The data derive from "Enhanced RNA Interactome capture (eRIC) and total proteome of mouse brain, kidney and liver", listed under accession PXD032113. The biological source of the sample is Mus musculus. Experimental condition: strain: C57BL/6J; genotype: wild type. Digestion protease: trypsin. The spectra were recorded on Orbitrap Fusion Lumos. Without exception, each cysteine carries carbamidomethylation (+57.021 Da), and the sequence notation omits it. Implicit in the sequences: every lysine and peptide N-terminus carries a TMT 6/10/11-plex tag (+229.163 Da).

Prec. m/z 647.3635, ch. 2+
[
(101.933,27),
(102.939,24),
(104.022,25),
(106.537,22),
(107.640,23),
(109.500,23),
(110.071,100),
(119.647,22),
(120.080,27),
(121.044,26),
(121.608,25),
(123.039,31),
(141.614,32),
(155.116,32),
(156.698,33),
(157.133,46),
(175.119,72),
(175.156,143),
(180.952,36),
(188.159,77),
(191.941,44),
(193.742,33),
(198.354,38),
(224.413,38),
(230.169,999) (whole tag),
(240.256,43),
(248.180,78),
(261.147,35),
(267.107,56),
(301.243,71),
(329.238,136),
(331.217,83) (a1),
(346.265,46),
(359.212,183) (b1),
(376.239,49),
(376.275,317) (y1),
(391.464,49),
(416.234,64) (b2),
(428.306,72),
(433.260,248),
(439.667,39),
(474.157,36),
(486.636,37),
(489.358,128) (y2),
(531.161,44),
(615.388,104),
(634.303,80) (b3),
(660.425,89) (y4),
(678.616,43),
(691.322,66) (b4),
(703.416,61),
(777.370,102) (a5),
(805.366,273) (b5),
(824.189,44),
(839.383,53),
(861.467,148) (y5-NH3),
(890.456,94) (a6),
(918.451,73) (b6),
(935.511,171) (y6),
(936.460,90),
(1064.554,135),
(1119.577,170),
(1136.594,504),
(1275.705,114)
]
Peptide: EGW[+31.9898]GNLK [high]
PTMs: dioxidation on W3; Chemical formula: C52[13C]8H94N12[15N]2O17; Monoisotopic mass: 1292.7130 Da; Error: -0.5 ppm; Intensity explained: 46%; Bond coverage: 6 of 6; Protein match: Acyl-coenzyme A synthetase ACSM3, mitochondrial (Acsm3, Q3UNX5); Precursor neutral mass: 1292.712 Da